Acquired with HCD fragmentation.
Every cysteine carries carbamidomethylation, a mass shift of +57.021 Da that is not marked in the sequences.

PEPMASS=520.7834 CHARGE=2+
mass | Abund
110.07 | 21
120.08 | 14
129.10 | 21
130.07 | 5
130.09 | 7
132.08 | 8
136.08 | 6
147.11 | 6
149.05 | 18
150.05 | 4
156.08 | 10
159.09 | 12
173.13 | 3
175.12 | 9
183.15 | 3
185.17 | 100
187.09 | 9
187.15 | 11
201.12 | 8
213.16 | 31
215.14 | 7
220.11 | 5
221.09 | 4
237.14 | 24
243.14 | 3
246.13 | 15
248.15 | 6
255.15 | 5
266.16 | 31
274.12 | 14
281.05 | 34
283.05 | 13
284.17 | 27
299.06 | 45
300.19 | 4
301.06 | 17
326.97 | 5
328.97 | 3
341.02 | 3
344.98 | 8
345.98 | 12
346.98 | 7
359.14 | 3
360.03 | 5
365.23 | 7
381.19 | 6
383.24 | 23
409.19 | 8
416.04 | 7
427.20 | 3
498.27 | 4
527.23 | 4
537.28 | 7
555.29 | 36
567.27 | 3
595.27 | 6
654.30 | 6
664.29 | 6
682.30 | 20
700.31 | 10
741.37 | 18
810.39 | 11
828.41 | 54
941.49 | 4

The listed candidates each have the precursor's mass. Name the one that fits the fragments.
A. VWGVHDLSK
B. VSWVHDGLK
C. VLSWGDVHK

C (VLSWGDVHK).

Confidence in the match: very high, 99%
Peak identities:
110.07 → immonium H
129.10 → y1-H2O
130.09 → y1-NH3
147.11 → y1
159.09 → immonium W
173.13 → internal LS-CO
185.17 → a2
201.12 → internal LS
213.16 → b2
237.14 → internal VH
246.13 → internal SW-CO
266.16 → y2-H2O
274.12 → internal SW
284.17 → y2
300.19 → b3
359.14 → internal WGD
365.23 → y3-H2O
383.24 → y3
409.19 → internal GDVH
498.27 → y4
537.28 → y5-H2O
555.29 → y5
741.37 → y6
810.39 → y7-H2O
828.41 → y7
941.49 → y8